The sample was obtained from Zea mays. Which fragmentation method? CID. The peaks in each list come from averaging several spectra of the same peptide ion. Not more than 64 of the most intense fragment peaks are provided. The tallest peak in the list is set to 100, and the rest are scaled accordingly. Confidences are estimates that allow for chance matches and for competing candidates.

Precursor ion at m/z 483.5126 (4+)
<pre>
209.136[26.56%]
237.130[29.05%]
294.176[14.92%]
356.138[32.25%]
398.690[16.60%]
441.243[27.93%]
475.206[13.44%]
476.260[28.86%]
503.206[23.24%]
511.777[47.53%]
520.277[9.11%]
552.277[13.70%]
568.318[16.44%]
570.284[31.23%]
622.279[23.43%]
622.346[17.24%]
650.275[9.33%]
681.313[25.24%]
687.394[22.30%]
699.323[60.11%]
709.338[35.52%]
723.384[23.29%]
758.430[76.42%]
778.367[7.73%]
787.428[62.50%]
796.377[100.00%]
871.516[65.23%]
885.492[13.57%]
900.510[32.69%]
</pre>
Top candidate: HVPQHRPVALPEEFFK
Confidence: very strong
Molecular formula: C91H135N25O22
Theoretical neutral mass: 1930.0214 Da
Matched intensity: 56%
Backbone bonds with an ion: 8 of 15
Order not shown by the fragments: H1-V2, P3-V8, F15-K16
Identified fragments: 294.176 is y2, 441.243 is y3, 570.284 is y4, 699.323 is y5, 796.377 is y6, 398.690 is y6++, 237.130 is b2, 476.260 is b8++, 511.777 is b9++, 568.318 is b10++, 552.277 is y4-H2O, 681.313 is y5-H2O, 778.367 is y6-H2O, 209.136 is a2, 356.138 is int PEE, 503.206 is int PEEF, 650.275 is int PEEFF